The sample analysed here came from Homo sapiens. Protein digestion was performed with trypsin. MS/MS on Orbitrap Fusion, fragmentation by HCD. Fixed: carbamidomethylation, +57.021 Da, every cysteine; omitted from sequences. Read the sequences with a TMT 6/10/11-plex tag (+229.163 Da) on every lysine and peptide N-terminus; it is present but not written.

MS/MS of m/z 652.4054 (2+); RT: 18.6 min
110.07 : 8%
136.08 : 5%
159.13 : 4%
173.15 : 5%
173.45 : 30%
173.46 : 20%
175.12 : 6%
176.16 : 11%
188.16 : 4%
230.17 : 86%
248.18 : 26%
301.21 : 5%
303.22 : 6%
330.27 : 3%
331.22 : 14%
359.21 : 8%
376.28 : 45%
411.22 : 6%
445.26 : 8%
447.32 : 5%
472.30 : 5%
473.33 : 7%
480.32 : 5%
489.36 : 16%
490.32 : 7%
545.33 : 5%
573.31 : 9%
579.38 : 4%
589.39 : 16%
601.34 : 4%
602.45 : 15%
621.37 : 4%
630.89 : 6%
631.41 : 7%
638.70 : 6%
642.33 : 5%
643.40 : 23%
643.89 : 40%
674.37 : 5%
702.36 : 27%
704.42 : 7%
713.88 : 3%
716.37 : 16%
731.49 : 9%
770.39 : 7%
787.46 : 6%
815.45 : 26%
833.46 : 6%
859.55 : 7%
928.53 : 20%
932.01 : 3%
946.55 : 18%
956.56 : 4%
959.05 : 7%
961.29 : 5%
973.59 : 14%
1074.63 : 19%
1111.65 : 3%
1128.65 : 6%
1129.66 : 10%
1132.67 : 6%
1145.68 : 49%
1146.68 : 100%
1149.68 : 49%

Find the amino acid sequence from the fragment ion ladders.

The precursor ion at m/z 652.4054 carries charge 2+, so its neutral mass is 1302.796 Da.

Take water plus a proton (19.018) as the start and read the y series from the C-terminus:
y1 376.28: +357.26 = K(+229.16)
y2 489.36: +113.08 = L/I
y3 602.45: +113.09 = L/I
y4 731.49: +129.04 = E
y5 859.55: +128.06 = Q
y6 973.59: +114.04 = N
Whole peptide (MH+) minus the last y ion: 330.21 = T with the terminal +229.16

b ladder from the N-terminus, baseline proton = 1.007:
b1 331.22: +330.21 = T with the terminal +229.16
b2 445.26: +114.04 = N
b3 573.31: +128.05 = Q
b4 702.36: +129.05 = E
b5 815.45: +113.09 = L/I
b6 928.53: +113.08 = L/I
What remains between the final b ion and the whole peptide (MH+, less water)? 357.26 = K(+229.16)

The matching peptide is TNQEILK; 1302.791 Da is its calculated mass. These steps cannot tell L from I.

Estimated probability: 99%
Fragment assignments: [(376.28, "y1"), (489.36, "y2"), (602.45, "y3"), (731.49, "y4"), (859.55, "y5"), (973.59, "y6"), (331.22, "b1"), (445.26, "b2"), (573.31, "b3"), (702.36, "b4"), (815.45, "b5"), (928.53, "b6"), (956.56, "y6-17"), (303.22, "a1"), (545.33, "a3"), (674.37, "a4"), (787.46, "a5"), (643.40, "parent-18^2"), (643.89, "parent-17^2"), (230.17, "cleaved tag")]